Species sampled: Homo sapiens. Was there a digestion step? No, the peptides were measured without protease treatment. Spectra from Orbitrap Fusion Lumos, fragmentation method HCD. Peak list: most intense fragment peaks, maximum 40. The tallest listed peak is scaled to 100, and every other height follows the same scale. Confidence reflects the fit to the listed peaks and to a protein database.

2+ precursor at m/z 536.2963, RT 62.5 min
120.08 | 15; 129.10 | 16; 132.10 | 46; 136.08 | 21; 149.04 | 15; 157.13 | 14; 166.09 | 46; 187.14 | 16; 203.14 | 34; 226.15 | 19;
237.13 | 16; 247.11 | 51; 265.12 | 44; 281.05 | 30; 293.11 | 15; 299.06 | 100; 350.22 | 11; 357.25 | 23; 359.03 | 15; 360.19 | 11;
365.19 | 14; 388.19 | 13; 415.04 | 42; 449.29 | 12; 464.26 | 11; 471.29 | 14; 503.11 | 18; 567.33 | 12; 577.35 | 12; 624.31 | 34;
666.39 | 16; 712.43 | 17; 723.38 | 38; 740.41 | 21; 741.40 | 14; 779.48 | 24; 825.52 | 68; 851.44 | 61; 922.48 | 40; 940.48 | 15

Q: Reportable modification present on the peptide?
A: Modifications to report: none.

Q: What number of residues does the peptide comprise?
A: 9 residues.

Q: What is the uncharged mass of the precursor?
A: Multiplying (m/z − 1.00728) by 2 gives a neutral mass of 1070.578 Da.

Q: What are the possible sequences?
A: EYIVHVQAI, 99%

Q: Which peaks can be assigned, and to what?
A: 132.10: y1, 203.14: y2, 567.33: y5, 666.39: y6, 779.48: y7, 293.11: b2, 940.48: b8, 388.19: b3-H2O, 624.31: b5-H2O, 723.38: b6-H2O, 851.44: b7-H2O, 922.48: b8-H2O, 265.12: a2, 237.13: VH internal, 350.22: IVH internal, 365.19: HVQ internal, 449.29: IVHV internal, 464.26: VHVQ internal, 136.08: imm(Y)

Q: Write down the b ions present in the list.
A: b2 and b8.